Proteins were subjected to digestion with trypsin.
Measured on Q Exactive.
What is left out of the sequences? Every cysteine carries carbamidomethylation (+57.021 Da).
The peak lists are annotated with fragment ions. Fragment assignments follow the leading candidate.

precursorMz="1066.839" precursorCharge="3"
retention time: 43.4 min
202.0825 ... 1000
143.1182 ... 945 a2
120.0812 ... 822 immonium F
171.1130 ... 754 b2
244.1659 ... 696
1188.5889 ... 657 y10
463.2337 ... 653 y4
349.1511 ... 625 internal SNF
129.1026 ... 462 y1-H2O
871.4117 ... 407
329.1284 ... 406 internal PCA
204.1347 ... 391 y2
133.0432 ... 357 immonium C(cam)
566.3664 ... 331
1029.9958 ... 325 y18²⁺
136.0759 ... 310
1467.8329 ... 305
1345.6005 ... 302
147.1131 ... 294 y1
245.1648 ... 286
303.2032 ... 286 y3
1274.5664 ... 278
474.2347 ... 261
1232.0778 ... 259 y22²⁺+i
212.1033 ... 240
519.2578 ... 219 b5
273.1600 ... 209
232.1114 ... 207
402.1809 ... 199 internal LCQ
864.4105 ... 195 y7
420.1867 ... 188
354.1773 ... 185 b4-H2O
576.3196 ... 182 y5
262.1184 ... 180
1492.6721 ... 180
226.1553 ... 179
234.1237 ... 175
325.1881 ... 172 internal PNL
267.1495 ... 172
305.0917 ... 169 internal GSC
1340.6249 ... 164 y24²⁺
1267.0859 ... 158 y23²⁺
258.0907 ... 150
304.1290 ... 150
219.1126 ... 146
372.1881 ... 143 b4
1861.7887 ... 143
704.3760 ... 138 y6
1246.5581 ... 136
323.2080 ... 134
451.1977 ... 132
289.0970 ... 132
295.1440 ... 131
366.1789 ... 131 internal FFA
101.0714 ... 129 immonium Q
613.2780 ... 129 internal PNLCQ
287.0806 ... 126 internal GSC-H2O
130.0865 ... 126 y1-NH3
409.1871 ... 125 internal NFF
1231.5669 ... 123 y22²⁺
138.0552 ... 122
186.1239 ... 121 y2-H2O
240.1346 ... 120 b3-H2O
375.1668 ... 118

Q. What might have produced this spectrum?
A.
1. AVSNFFAGSCVPCADRTAVPNLCQLCVGK (confidence 0.99)